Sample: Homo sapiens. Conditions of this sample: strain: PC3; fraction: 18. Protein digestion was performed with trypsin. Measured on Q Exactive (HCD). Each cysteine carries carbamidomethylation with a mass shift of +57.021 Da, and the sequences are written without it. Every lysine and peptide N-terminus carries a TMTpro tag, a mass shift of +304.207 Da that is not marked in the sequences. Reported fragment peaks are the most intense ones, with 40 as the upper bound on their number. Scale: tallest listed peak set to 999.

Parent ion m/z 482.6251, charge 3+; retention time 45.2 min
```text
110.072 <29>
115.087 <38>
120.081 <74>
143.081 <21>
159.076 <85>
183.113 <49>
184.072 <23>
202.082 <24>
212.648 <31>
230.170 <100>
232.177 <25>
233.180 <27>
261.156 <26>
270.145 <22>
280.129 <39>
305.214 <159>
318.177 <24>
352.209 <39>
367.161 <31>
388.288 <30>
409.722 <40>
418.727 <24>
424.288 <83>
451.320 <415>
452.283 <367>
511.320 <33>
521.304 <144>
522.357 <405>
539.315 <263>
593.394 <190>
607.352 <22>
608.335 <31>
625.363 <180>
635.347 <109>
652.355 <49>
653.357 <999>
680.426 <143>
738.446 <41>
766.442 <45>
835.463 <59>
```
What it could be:
1) FSNISAAK - firm
Formula: C53[13C]14H110N12[15N]4O18 | Precursor error: -0.0 ppm | Bonds covered: 7 of 7 | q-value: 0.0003 | Stretches of unproven order: none
Annotated peaks: [(115.09, "internal AA-CO"), (120.08, "imm(F)"), (143.08, "internal AA"), (159.08, "internal SA"), (184.07, "internal SN-H2O"), (202.08, "internal SN"), (305.21, "whole tag"), (424.29, "a1"), (451.32, "y1"), (452.28, "b1"), (511.32, "a2"), (521.30, "b2-H2O"), (522.36, "y2"), (539.32, "b2"), (593.39, "y3"), (625.36, "a3"), (635.35, "b3-H2O"), (653.36, "b3"), (680.43, "y4"), (738.45, "a4"), (766.44, "b4"), (835.46, "b5-H2O")]